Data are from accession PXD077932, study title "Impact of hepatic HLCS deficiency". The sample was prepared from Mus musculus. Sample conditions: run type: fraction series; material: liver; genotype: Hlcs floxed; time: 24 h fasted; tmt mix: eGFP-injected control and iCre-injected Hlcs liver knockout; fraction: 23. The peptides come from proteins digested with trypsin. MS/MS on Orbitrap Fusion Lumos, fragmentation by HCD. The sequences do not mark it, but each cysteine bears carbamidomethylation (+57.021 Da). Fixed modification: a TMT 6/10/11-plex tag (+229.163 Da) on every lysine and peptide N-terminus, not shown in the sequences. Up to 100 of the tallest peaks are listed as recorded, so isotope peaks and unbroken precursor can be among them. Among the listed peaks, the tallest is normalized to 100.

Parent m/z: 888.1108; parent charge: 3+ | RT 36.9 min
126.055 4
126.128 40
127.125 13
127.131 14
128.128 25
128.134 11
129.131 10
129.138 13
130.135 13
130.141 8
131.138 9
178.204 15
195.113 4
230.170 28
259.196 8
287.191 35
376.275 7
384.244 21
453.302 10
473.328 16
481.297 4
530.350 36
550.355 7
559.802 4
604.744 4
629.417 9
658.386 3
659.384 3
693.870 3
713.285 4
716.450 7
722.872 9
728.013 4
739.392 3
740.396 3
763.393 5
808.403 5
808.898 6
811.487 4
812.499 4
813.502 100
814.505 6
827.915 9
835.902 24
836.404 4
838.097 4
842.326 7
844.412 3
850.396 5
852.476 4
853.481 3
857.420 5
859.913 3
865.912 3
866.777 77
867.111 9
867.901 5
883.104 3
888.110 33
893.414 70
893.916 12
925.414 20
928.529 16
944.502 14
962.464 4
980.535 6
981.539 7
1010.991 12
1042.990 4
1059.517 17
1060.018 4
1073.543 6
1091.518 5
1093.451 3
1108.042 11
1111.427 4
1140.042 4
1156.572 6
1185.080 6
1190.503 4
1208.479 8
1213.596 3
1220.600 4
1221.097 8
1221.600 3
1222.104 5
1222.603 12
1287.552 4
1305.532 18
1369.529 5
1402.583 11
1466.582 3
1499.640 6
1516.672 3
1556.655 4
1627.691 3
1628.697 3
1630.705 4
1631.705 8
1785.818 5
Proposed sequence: GPPPPPGDENREM(ox)DDPSVGPK, probability 99%
PTMs: oxidation on M13 | Molecular formula: C108[13C]8H182N28[15N]2O39S | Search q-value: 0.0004 | Source protein: Splicing factor 3B subunit 2 (Sf3b2, Q3UJB0) | Position in protein: 231-251 | Taxon: Mus musculus | Neutral mass: 2661.311 Da
Ions assigned:
376.275  y1+
473.328  y2+
530.350  y3+
629.417  y4+
716.450  y5+
813.502  y6+
928.529  y7+
859.913  y13++
1042.990  y17++
1091.518  y18++
728.013  y18+++
1140.042  y19++
287.191  b1+
384.244  b2+
481.297  b3+
944.502  b8+
1073.543  b9+
867.901  b14++
925.414  b15++
827.915  y13-CH4SO++
1010.991  y17-CH4SO++
1059.517  y18-CH4SO++
1108.042  y19-CH4SO++
1785.818  b15-CH4SO+
259.196  a1+
453.302  a3+
866.777  p-CH4SO+++
888.110  p+++
230.170  tag ion
126.128  tag reporter
127.125  tag reporter
127.131  tag reporter
128.128  tag reporter
128.134  tag reporter
129.131  tag reporter
129.138  tag reporter
130.135  tag reporter
130.141  tag reporter
131.138  tag reporter
814.505  y6+ M+1
867.111  p-CH4SO+++ M+1
1060.018  y18-CH4SO++ M+1